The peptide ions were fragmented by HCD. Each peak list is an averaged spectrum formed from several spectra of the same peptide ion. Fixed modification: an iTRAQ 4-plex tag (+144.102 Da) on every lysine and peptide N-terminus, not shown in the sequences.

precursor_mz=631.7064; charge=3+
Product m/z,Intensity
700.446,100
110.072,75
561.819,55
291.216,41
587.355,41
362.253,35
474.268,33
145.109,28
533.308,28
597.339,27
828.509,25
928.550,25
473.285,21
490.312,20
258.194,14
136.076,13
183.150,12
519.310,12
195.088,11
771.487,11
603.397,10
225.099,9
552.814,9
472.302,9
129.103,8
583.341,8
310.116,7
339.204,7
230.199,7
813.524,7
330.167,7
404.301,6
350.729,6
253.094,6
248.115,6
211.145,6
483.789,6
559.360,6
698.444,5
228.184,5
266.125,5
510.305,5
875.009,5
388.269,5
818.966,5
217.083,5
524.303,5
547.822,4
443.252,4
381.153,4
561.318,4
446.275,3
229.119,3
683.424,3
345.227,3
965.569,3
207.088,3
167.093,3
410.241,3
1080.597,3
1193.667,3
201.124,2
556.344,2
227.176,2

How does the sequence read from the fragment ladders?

From precursor m/z 631.7064 and charge 3+, the neutral mass comes to 1892.097 Da.

y ladder, read from the C-terminal end, beginning with water plus a proton (19.018):
y1 291.216: +272.198 = K(+144.10)
y2 362.253: +71.037 = A
y3 490.312: +128.059 = Q
y4 603.397: +113.085 = L/I
y6 771.487: +168.090 = possibly A + P
y7 828.509: +57.022 = G
y8 965.569: +137.060 = H
y9 1080.597: +115.028 = D
Last y -> MH+ (whole peptide): 812.51 = unidentified residues

Beginning at a proton (1.007), read the b ions from the N-terminus:
b1 258.194: +257.187 = L/I with the terminal +144.10
b2 345.227: +87.033 = S
b3 474.268: +129.041 = E
b4 587.355: +113.087 = L/I
b6 813.524: +226.169 = maybe L/I + L/I
b7 928.550: +115.026 = D
b? 1193.667: +265.117 = possibly H + Q

Joining the ladders at b 1193.667 and y 771.487: 71.04 = A
Joining the ladders at b 1193.667 and y 603.397: 97.05 = P

These singly charged ions give only part of the sequence: LSEL(226.169 Da)DHGAPLQAK. L = Leu or Ile.

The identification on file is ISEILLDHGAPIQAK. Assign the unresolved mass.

LL weighs 226.168, for the gap of 226.169.
The peptide's calculated mass is 1892.097 Da.

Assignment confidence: 0.99
Annotation: 291.216 -> y1, 362.253 -> y2, 490.312 -> y3, 603.397 -> y4, 350.729 -> y5^2, 771.487 -> y6, 828.509 -> y7, 965.569 -> y8, 1080.597 -> y9, 258.194 -> b1, 345.227 -> b2, 474.268 -> b3, 587.355 -> b4, 813.524 -> b6, 928.550 -> b7, 533.308 -> b8^2, 561.819 -> b9^2, 1193.667 -> b10, 597.339 -> b10^2, 472.302 -> y3-18, 473.285 -> y3-17, 683.424 -> y5-17, 524.303 -> b8-18^2, 552.814 -> b9-18^2, 230.199 -> a1, 446.275 -> a3, 559.360 -> a4, 167.093 -> internal HG-28, 183.150 -> internal PI-28, 195.088 -> internal HG, 201.124 -> internal LD-28, 211.145 -> internal PI, 217.083 -> internal SE, 225.099 -> internal DH-28, 227.176 -> internal IL, 229.119 -> internal LD, 253.094 -> internal DH, 266.125 -> internal HGA, 310.116 -> internal DHG, 330.167 -> internal SEI, 339.204 -> internal PIQ, 381.153 -> internal DHGA, 410.241 -> internal APIQ, 443.252 -> internal SEIL, 110.072 -> imm(H), 145.109 -> cleaved tag